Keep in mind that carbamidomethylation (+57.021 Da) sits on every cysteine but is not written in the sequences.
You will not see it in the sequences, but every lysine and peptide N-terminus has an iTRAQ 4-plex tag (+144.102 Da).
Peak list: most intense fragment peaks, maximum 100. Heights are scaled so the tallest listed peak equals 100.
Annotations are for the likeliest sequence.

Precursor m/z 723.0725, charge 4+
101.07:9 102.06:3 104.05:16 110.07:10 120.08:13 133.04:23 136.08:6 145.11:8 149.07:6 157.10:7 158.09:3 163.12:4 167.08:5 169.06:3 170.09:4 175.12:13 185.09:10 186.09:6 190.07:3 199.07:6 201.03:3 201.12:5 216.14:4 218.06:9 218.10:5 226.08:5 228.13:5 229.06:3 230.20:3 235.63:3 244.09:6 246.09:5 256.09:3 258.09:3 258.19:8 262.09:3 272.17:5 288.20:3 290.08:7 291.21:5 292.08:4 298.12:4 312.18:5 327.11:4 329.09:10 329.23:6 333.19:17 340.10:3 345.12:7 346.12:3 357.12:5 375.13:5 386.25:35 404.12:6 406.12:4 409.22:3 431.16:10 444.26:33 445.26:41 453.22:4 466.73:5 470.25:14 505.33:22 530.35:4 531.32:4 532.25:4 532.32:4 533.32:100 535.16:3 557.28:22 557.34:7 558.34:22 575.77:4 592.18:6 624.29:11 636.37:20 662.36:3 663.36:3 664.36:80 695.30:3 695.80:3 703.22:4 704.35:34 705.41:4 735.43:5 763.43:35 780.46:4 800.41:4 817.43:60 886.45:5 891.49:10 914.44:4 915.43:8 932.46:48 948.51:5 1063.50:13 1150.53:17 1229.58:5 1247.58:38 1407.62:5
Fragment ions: Imm-Q (101.07), Imm-E (102.06), Imm-M (104.05), Imm-H (110.07), Imm-F (120.08), Imm-C(cam) (133.04), cleaved tag (145.11), int. PS-CO (157.10), y1-NH3 (158.09), int. PS-H2O (167.08), y1 (175.12), int. PS (185.09), int. QG (186.09), int. GC-CO (190.07), int. GC (218.06), int. NM-CO (218.10), int. EN-H2O (226.08), int. VQ (228.13), a1 (230.20), y4 2+ (235.63), int. EN (244.09), int. NM (246.09), int. CP (258.09), b1 (258.19), int. CE-CO (262.09), int. CE (290.08), int. MC (292.08), int. CPS-H2O (327.11), y3 (333.19), int. CPS (345.12), int. QGC (346.12), int. ENM-H2O (357.12), int. ENM (375.13), b2 (386.25), int. CEN (404.12), int. NMC (406.12), y7 2+ (409.22), int. PSMN(+0.98) (431.16), y4-NH3 (453.22), y8 2+ (466.73), y4 (470.25), a3 (505.33), y9 2+ (532.25), b3 (533.32), int. CENM (535.16), y5 (557.28), y10 2+ (575.77), y11 2+ (624.29), a4 (636.37), b4 (664.36), y12-H2O 2+ (695.30), y12-NH3 2+ (695.80), y6 (704.35), a5 (735.43), b5 (763.43), y7-NH3 (800.41), y7 (817.43), b6 (891.49), y8-H2O (914.44), y8-NH3 (915.43), y8 (932.46), b7 (948.51), y9 (1063.50), y10 (1150.53), y11-H2O (1229.58), y11 (1247.58), y12 (1407.62)
Best candidate: LQFMVQGCENMCPSMN(+0.98)LFSHGTR (secure, 99%)
Formula: C118[13C]3H189N34[15N]O37S5; Theoretical neutral mass: 2888.2658 Da; Precursor mass error: -1.7 ppm; Explained intensity: 79%; Cleavages seen: 18 of 22; Source protein: Acrosomal protein SP-10 (Acrv1, P50289); Species: Mus musculus; Neutral mass: 2888.261 Da; Order not fixed by the main ion series: C8-M11, G21-T22

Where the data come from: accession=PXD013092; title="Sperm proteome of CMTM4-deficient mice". The sample was taken from Mus musculus. Sample details: material: sperm; itraq mix: Cmtm4 knockout and wild type. Digestion was done with trypsin. Mass spectrometer: Q Exactive.